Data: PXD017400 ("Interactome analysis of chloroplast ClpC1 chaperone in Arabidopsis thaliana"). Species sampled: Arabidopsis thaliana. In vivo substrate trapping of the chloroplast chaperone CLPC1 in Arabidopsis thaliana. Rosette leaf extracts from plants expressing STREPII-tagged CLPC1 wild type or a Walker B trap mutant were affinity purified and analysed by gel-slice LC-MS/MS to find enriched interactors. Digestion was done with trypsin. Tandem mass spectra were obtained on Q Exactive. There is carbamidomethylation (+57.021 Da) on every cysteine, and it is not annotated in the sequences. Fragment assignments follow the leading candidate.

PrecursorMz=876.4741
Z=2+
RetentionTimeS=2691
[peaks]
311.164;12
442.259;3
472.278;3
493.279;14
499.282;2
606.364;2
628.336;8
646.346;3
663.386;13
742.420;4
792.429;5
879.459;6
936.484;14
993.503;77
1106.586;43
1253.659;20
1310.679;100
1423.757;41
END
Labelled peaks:
* 493.279 = y4+
* 606.364 = y5+
* 663.386 = y6+
* 792.429 = y7+
* 879.459 = y8+
* 936.484 = y9+
* 993.503 = y10+
* 1106.586 = y11+
* 1253.659 = y12+
* 1310.679 = y13+
* 1423.757 = y14+
* 742.420 = b7-NH3+
Peptide call: NTLLGFLGGSEGLFAQK
Match probability: 99%
Modifications: none | Formula: C80H126N20O24 | Monoisotopic mass: 1750.9254 Da | Intensity explained: 91% | Cleavages seen: 11 of 16 | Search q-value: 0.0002 | Order taken from the database: N1-L3, F14-K17